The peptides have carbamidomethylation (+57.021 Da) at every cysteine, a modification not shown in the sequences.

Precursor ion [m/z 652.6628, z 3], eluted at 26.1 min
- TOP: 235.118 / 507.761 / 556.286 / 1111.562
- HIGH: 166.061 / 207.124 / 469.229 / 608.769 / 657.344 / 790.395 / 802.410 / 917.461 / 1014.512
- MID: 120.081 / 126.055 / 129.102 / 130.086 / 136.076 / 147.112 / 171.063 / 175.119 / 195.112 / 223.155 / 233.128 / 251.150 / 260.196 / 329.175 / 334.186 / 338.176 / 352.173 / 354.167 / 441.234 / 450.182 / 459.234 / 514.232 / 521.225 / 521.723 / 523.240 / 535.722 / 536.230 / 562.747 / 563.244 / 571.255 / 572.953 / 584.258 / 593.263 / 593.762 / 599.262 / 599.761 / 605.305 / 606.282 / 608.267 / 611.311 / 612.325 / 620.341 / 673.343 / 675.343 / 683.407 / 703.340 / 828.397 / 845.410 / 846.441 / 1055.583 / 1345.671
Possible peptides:
  (carb)-VPHPHPHPPPYPHFTR (90%)
Modified residues: carbamylation on the N-terminus
Elemental formula: C93H126N28O20
Error: -1.9 ppm
Explained intensity: 45%
Backbone bonds with an ion: 9 of 15
Protein: Scaffold attachment factor B2 (SAFB2, Q14151)
Neutral mass: 1954.967 Da
Residues the ladder does not order: P4-H5, P6-H7, P10-Y11, P12-T15
Peaks accounted for: Imm-F = 120.08 | Imm-Y = 136.08 | y1 = 175.12 | y5 2+ = 329.18 | y7 2+ = 459.23 | int. PHPH = 469.23 | y8 2+ = 507.76 | y9 2+ = 556.29 | y14 3+ = 572.95 | y15 3+ = 605.31 | b5 = 611.31 | y5 = 657.34 | y11 2+ = 673.34 | int. PHPHPH = 703.34 | y13 2+ = 790.40 | b7 = 845.41 | y7 = 917.46 | y8 = 1014.51 | y9 = 1111.56 | y11 = 1345.67

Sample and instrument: The specimen is from Homo sapiens. For digestion, trypsin was used. Fragmentation: HCD.